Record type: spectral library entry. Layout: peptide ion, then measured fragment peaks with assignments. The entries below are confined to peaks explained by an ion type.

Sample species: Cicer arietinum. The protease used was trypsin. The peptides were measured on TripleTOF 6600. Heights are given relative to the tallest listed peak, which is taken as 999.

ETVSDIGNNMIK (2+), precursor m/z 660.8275
(147.111 253) y1
(203.104 312) a2
(213.083 312) b2-18
(231.094 253) b2
(312.153 408) b3-18
(330.169 187) b3
(399.191 125) b4-18
(505.284 187) y4
(676.348 812) y6
(789.424 874) y7
(904.445 259) y8
(991.490 999) y9
(1090.550 250) y10
ID confidence: 0.99

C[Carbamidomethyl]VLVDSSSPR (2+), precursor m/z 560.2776
(133.044 68) a1
(157.107 11) y1-18
(232.112 778) a2
(255.145 60) y2-17
(260.107 514) b2
(272.171 25) y2
(342.181 17) y3-17
(345.198 20) a3
(355.183 30) b3-18
(359.199 27) y3
(373.191 275) b3
(444.263 25) a4
(446.236 56) y4
(472.257 39) b4
(533.267 333) y5
(587.283 25) b5
(630.285 11) y6-18
(631.265 14) y6-17
(648.296 539) y6
(729.352 19) y7-18
(747.362 574) y7
(842.433 30) y8-18
(860.447 999) y8
(959.514 57) y9
(1119.541 47) prec
ID confidence: 0.99

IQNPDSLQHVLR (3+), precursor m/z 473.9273
(175.121 188) y1
(242.151 999) b2
(288.201 235) y2
(524.329 944) y4
(589.820 610) y10(2+)
(635.373 141) y5-17
(652.388 441) y5
(852.519 282) y7
(967.529 94) y8
(1064.588 141) y9
ID confidence: 0.99

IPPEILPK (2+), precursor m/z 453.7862
(129.102 54) y1-18
(183.150 244) a2
(211.145 217) b2
(227.102 54) internal PE
(244.164 244) y2
(340.187 81) internal PEI
(348.716 81) y6(2+)
(357.253 108) y3
(397.245 940) y7(2+)
(437.241 81) b4
(470.328 54) y4
(550.325 54) b5
(696.429 999) y6
(793.485 135) y7
ID confidence: 0.99

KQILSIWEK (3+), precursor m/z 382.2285
(231.623 154) y3(2+)
(316.129 307) internal WE
(370.242 857) b3
(462.235 952) y3
(483.326 461) b4
(552.349 384) b5-18
(570.367 692) b5
(575.327 230) y4
(662.348 999) y5
(683.438 230) b6
ID confidence: 0.98